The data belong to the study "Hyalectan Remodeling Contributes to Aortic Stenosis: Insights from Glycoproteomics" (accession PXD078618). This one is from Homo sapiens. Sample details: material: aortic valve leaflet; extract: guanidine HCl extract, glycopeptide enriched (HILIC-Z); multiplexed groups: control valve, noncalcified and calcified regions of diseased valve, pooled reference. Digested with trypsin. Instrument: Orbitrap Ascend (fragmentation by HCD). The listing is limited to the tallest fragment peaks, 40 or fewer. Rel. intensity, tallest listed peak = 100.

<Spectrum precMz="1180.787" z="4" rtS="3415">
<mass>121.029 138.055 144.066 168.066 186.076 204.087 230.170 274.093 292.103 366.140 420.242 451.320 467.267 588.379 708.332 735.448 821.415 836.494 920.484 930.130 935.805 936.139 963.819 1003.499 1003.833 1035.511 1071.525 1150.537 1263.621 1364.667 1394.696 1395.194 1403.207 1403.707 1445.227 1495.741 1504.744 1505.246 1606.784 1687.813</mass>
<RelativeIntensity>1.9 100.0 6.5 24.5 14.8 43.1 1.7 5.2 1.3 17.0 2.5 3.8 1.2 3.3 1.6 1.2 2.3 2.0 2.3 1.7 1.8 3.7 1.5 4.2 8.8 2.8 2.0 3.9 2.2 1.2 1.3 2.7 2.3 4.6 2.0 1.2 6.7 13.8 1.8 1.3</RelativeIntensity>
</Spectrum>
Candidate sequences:
- [TMTpro]-DQC[Carbamidomethyl]IVDDITYNVNDTFHK[TMTpro], glycosylated (about 1915 Da of glycan, composition uncertain) 90%
Assigned peaks: 451.320 y1; 588.379 y2; 735.448 y3; 836.494 y4; 420.242 b1; 708.332 b3; 821.415 b4; 920.484 b5; 1035.511 b6; 1150.537 b7; 1263.621 b8; 1364.667 b9; 138.055 ox HexNAc fragment; 144.066 ox HexNAc fragment; 168.066 ox HexNAc-2H2O; 186.076 ox HexNAc-H2O; 204.087 ox HexNAc; 366.140 ox HexHexNAc; 935.805 Y0³⁺; 1003.499 Y1³⁺; 1403.207 Y0²⁺; 1504.744 Y1²⁺; 936.139 Y0³⁺+i; 1003.833 Y1³⁺+i; 1403.707 Y0²⁺+i; 1505.246 Y1²⁺+i